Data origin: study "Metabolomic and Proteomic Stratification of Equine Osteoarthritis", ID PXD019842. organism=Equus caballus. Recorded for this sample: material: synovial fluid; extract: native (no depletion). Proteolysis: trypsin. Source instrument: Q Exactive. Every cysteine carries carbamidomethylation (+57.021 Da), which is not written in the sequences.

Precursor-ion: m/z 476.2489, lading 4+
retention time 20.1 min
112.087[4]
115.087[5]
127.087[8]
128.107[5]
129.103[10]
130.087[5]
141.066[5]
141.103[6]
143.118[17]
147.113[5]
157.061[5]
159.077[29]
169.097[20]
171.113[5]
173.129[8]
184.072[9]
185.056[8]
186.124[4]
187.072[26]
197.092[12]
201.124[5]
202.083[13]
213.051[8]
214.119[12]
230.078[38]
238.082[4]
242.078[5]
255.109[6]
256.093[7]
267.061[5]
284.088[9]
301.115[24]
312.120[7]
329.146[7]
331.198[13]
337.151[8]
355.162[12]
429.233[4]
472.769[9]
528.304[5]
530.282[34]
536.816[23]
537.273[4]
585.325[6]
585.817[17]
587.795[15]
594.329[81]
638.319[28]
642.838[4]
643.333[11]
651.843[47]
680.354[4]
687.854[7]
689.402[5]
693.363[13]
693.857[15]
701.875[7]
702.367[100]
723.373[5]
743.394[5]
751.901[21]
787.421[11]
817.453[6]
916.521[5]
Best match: VNDAVTN(deam)DRVQTTRPSK
Probability correct: 99%
Mods: deamidation on N7 | Calculated monoisotopic mass: 1900.9603 Da | Bonds covered: 12 of 16 | Neutral mass: 1900.966 Da | Order taken from the database: V1-N2, T12-R14, P15-S16
Ions assigned: 147.113 -> y1, 331.198 -> y3, 689.402 -> y6, 817.453 -> y7, 916.521 -> y8, 536.816 -> y9++, 594.329 -> y10++, 651.843 -> y11++, 702.367 -> y12++, 751.901 -> y13++, 787.421 -> y14++, 214.119 -> b2, 329.146 -> b3, 129.103 -> y1-H2O, 130.087 -> y1-NH3, 528.304 -> y9-NH3++, 585.325 -> y10-H2O++, 585.817 -> y10-NH3++, 642.838 -> y11-H2O++, 643.333 -> y11-NH3++, 693.363 -> y12-H2O++, 693.857 -> y12-NH3++, 743.394 -> y13-NH3++, 197.092 -> b2-NH3, 312.120 -> b3-NH3, 186.124 -> a2, 143.118 -> int AV-CO, 159.077 -> int DA-CO, 171.113 -> int AV, 173.129 -> int VT-CO, 187.072 -> int DA, 201.124 -> int VT, 202.083 -> int ND-CO, 230.078 -> int ND, 301.115 -> int NDA, 112.087 -> immonium R-NH3